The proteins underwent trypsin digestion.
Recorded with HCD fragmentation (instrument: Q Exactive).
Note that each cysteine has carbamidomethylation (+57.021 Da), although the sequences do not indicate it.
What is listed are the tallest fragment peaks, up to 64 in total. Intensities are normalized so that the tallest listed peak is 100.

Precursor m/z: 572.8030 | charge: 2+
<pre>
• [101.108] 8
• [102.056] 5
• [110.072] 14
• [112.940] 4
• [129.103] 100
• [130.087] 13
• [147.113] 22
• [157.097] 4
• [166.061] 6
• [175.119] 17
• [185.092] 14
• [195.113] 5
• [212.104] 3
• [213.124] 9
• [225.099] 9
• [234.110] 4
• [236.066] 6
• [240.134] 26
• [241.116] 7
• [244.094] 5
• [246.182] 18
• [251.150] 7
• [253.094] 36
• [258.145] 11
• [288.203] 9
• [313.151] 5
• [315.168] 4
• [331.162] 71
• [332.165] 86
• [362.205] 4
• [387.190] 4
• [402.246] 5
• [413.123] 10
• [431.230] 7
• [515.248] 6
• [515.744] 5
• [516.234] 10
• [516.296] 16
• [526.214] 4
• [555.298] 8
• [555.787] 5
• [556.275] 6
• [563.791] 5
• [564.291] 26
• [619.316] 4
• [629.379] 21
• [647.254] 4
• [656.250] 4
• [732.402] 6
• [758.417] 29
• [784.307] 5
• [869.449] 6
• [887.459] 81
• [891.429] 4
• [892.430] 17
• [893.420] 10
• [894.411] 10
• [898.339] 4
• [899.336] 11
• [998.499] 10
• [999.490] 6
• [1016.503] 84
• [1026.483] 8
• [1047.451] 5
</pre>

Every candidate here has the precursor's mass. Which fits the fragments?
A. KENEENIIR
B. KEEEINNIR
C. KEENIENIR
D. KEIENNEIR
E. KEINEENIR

B, namely KEEEINNIR.

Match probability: 0.99
Identified fragments: {"101.108": "a1", "102.056": "imm E", "175.119": "y1", "240.134": "b2-H2O", "241.116": "b2-NH3", "258.145": "b2", "288.203": "y2", "387.190": "b3", "402.246": "y3", "516.234": "b4", "516.296": "y4", "563.791": "precursor-H2O 2+", "564.291": "precursor-NH3 2+", "629.379": "y5", "758.417": "y6", "869.449": "y7-H2O", "887.459": "y7", "998.499": "y8-H2O", "1016.503": "y8"}